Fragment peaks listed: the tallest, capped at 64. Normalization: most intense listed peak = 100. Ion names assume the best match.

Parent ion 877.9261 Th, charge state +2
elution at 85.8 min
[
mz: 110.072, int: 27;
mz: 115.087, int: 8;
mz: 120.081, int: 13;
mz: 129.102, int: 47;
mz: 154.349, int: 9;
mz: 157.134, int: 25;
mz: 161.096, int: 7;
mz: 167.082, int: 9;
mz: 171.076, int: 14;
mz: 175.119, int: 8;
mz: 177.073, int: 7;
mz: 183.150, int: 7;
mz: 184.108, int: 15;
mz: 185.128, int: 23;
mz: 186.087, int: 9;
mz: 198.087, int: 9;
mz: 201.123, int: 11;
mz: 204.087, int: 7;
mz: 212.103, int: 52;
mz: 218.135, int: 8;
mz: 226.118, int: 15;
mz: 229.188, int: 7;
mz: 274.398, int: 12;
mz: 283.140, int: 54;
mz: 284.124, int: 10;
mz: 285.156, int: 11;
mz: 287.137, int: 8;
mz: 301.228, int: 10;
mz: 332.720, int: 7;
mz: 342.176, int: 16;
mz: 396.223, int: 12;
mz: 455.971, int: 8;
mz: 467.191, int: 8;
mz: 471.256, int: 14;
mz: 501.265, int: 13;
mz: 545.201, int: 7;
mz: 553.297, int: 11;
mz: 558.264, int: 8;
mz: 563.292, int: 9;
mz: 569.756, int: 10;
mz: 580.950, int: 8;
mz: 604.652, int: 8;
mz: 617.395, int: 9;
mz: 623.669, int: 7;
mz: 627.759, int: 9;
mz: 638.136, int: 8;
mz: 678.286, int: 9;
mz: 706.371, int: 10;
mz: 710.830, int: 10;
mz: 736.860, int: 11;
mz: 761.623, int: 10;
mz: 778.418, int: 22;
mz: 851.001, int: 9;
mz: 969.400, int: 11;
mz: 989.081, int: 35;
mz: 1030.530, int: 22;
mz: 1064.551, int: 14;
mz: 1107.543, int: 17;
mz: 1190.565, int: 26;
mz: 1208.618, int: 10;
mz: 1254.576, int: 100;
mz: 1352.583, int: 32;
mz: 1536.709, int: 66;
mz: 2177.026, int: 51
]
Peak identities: 110.072 is H immonium; 157.134 is a2+; 185.128 is b2+; 201.123 is y2-H2O+; 283.140 is int PNA; 285.156 is int NAV; 287.137 is int TNA; 396.223 is int PNAL; 467.191 is int HVDD; 471.256 is b5+; 501.265 is y5+; 553.297 is b6-NH3+; 778.418 is b8+; 1107.543 is b11+; 1254.576 is b12+; 1536.709 is b15+
Assignment: ALTNAVAHVDDM[Oxidation]PNALS
Reliability: strong, 90%
Competing matches: none found
Formula: C73H119N21O27S
Source protein: Hemoglobin subunit alpha (HBA1, P69905)
Protein positions: 66-82

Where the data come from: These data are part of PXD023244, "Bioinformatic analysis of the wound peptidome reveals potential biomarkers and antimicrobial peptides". Organism(s): Homo sapiens. Sample details: material: wound fluid; method: Q Exactive HF-X, label free, data-dependent acquisition. No protease was added before measurement.